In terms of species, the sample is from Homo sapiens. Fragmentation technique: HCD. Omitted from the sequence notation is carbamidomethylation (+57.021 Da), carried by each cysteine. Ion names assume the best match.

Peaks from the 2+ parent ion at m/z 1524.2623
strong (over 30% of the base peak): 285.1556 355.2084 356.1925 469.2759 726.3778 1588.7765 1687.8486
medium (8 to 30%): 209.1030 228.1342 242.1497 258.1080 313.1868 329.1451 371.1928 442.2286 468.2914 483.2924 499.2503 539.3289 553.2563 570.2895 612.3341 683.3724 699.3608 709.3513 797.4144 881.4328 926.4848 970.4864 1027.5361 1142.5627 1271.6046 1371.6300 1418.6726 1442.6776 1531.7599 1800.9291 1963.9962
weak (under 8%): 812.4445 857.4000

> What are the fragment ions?
355.21 (y(3) +HAK), 468.29 (y(4) +I), 539.33 (y(5) +A), 699.36 (y(6) +C), 812.44 (y(7) +L), 926.48 (y(8) +N), 1027.54 (y(9) +T), 1142.56 (y(10) +D), 1271.60 (y(11) +E), 1418.67 (y(12) +F), 1531.76 (y(13) +L), 1588.78 (y(14) +G), 1687.85 (y(15) +V), 1800.93 (y(16) +L), 1964.00 (y(17) +Y), 228.13 (b(2) +[Carbamyl]-AI), 285.16 (b(3) +G), 356.19 (b(4) +A), 469.28 (b(5) +L), 726.38 (b(7) +QE), 797.41 (b(8) +A), 709.35 (b(7)-NH3), 209.10 (internal HA), 242.15 (internal LQ), 258.11 (internal QE), 313.19 (internal ALQ), 329.15 (internal QEA), 371.19 (internal LQE), 442.23 (internal ALQE)

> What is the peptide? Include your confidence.
[Carbamyl]-AIGALQEASEAYLVGLFEDTNLCAIHAK
How sure: firm

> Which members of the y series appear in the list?
y3, y4, y5, y6, y7, y8, y9, y10, y11, y12, y13, y14, y15, y16 and y17.

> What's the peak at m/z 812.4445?
The identity of the m/z 812.4445 peak is y(7): the last 7 residues (LCAIHAK), charge 1+.

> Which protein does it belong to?
Histone H3.3 (H3-3A, P84243), residues 89 to 116.